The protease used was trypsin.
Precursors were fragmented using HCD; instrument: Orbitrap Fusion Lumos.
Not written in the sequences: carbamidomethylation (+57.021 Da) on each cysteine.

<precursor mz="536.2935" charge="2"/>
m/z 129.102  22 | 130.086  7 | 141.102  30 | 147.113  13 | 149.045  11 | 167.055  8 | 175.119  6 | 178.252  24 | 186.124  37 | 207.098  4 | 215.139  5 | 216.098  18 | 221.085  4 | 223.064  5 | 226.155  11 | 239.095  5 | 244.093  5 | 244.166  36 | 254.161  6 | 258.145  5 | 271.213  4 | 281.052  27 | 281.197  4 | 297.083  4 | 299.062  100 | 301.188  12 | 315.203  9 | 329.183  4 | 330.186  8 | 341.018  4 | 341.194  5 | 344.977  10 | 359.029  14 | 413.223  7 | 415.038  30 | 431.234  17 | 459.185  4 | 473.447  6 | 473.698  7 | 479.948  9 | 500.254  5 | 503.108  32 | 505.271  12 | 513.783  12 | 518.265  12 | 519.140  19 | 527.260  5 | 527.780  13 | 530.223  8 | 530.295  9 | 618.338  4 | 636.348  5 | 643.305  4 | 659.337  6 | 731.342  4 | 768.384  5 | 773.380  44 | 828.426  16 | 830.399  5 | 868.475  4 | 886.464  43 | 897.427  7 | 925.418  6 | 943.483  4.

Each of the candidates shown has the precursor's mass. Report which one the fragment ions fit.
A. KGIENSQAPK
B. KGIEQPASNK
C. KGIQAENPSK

Option: A; peptide: KGIENSQAPK.

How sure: 99%
Explained peaks: y(1) = 147.113, y(2) = 244.166, y(3) = 315.203, y(5) = 530.295, y(7) = 773.380, y(8) = 886.464, y(9) = 943.483, b(2) = 186.124, b(8) = 828.426, y(1)-18 = 129.102, y(1)-17 = 130.086, y(2)-18 = 226.155, b(3)-18 = 281.197, a(3) = 271.213, p-17^2+ = 527.780, internal-ENSQ = 459.185